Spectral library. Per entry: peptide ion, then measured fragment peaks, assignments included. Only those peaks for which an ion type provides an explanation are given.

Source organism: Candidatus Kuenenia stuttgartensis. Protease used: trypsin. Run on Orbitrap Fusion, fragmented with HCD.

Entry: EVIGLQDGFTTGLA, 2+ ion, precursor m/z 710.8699
120.081  34 [imm(F)];
143.119  67 [int. IG-CO];
171.114  55 [int. IG];
201.124  74 [a2];
203.140  57 [y2];
211.109  25 [b2-H2O];
229.119  100 [b2];
260.162  19 [y3];
272.162  21 [int. TGL];
324.193  39 [b3-H2O];
342.204  27 [b3];
381.215  63 [b4-H2O];
399.226  37 [b4];
412.257  16 [int. IGLQ];
414.200  16 [int. GLQD];
484.315  16 [a5];
494.300  31 [b5-H2O];
512.310  28 [b5];
794.408  14 [b8-H2O];
812.418  39 [b8];
959.488  32 [b9];
1042.524  14 [b10-H2O];
1200.596  21 [b12-H2O];
1218.606  17 [b12]
Assignment confidence: 99%

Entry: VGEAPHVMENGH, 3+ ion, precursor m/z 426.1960
129.103  29 [a2];
156.078  100 [y1];
157.098  19 [b2];
159.077  18 [int. GE-CO];
187.073  55 [int. GE];
195.089  10 [y2-H2O];
207.125  20 [int. PH-CO];
209.141  23 [int. HV-CO];
213.100  35 [y2];
235.120  81 [int. PH];
237.136  27 [int. HV];
258.110  15 [int. GEA];
327.143  19 [y3];
334.189  14 [int. PHV];
403.667  8 [y7-NH3^2];
412.182  62 [y7^2];
438.176  10 [y4-H2O];
456.186  13 [y4];
460.708  55 [y8^2];
496.226  8 [y9^2];
563.297  15 [a6];
570.201  11 [y5-NH3];
587.228  63 [y5];
589.259  19 [y11^2];
591.295  76 [b6];
668.287  12 [y6-H2O];
669.265  12 [y6-NH3];
686.297  58 [y6];
823.356  25 [y7];
920.410  24 [y8]
Assignment confidence: 99%

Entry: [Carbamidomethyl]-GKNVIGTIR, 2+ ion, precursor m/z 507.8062
175.120  7 [y1];
185.166  6 [int. VI-CO];
186.125  2 [int. NV-CO];
197.130  2 [int. TI-H2O];
213.161  4 [int. VI];
214.120  3 [int. NV];
215.140  3 [int. TI];
226.120  2 [b2-NH3];
243.146  20 [b2];
288.205  2 [y2];
327.204  3 [int. NVI];
340.163  2 [b3-NH3];
357.190  7 [b3];
389.253  2 [y3];
428.263  3 [y4-H2O];
429.247  2 [y4-NH3];
442.274  2 [y8-NH3^2];
446.274  22 [y4];
450.787  6 [y8^2];
456.258  3 [b4];
499.295  5 [prec-NH3^2];
541.348  2 [y5-H2O];
542.332  2 [y5-NH3];
559.359  34 [y5];
569.344  2 [b5];
658.428  26 [y6];
755.444  5 [y7-NH3];
772.471  100 [y7]
Assignment confidence: 90%